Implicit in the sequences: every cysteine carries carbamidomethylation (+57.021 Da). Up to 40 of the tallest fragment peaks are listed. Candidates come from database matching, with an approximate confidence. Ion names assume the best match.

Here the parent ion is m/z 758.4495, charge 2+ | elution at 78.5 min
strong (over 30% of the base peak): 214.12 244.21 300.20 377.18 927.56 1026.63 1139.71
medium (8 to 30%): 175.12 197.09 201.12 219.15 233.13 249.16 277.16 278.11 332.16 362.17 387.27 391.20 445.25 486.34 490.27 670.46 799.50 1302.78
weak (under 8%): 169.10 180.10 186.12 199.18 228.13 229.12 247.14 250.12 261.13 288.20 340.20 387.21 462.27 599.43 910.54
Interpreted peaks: 1026.63 is y9; 214.12 is b2; 927.56 is y8; 377.18 is b3; 1139.71 is y10; 799.50 is y7; 670.46 is y6; 1302.78 is y11; 175.12 is y1; 486.34 is y4; 249.16 is internal YI-CO; 391.20 is internal NYI; 490.27 is b4; 387.27 is y3; 278.11 is internal NY; 197.09 is b2-NH3; 277.16 is internal YI; 910.54 is y8-NH3; 599.43 is y5; 250.12 is internal NY-CO; 228.13 is internal VQ; 288.20 is y2; 462.27 is a4; 186.12 is a2
Proposed sequence: VNYIVQEAIVVIR [secure]
Modified residues: none; Intensity explained: 76%; Organism: Entamoeba histolytica; Measured neutral mass: 1514.884 Da; Order not fixed by the main ion series: V1-N2

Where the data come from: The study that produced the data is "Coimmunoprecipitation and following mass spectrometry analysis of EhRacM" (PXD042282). organism=Entamoeba histolytica HM-1:IMSS. Experimental condition: strain: HM-1:IMSS; material: trophozoites; genotype: empty vector (pEhEx-HA mock); treatment: DSP crosslinking; medium: BIS medium; extract: anti-HA co-immunoprecipitation eluate. Cleavage enzyme: trypsin. For these measurements the instrument was Orbitrap Fusion Lumos.